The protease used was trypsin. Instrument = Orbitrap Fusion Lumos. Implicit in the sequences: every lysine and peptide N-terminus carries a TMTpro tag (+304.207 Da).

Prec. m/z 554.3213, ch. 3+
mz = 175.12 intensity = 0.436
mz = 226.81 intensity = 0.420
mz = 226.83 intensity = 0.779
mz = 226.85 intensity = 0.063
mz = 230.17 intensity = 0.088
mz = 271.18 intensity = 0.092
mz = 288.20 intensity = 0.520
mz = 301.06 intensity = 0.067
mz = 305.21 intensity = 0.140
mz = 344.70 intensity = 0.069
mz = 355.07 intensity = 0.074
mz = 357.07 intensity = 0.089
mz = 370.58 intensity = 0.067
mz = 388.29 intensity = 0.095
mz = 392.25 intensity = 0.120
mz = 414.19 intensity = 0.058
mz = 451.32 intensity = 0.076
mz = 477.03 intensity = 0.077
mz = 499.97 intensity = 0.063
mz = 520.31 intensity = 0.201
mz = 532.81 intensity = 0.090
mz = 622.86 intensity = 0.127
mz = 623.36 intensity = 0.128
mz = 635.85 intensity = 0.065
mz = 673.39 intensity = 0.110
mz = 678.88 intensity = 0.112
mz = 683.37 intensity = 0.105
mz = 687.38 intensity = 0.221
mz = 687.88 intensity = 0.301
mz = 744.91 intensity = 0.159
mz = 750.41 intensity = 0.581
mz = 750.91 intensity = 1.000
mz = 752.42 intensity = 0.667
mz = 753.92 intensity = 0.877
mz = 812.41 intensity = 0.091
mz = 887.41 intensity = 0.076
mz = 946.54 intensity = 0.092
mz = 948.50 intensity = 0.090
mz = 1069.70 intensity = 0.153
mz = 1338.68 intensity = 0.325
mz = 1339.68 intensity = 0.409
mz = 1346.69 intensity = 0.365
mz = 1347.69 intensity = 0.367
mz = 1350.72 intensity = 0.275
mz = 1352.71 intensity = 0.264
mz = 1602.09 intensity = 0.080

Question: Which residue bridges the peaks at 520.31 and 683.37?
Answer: Observed difference: 163.06. Matching residue: tyrosine (Y). Residue mass: 163.06.

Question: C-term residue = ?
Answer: Arginine, written R.

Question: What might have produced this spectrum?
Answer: {"SGAYEKELR": "99%"}

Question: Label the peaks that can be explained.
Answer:
175.12 → y1
271.18 → y2-NH3
288.20 → y2
305.21 → whole tag
392.25 → b1
520.31 → b3
622.86 → b6++
623.36 → b6++ iso1
683.37 → b4
687.38 → b7++
687.88 → b7++ iso1
812.41 → b5

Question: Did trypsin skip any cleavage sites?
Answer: The chain stayed uncut after K6, which makes 1.

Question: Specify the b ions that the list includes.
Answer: b1, b3, b4, b5, b6 and b7.

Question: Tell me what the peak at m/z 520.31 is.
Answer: m/z 520.31 is b3: the first 3 residues (SGA), charge 1+.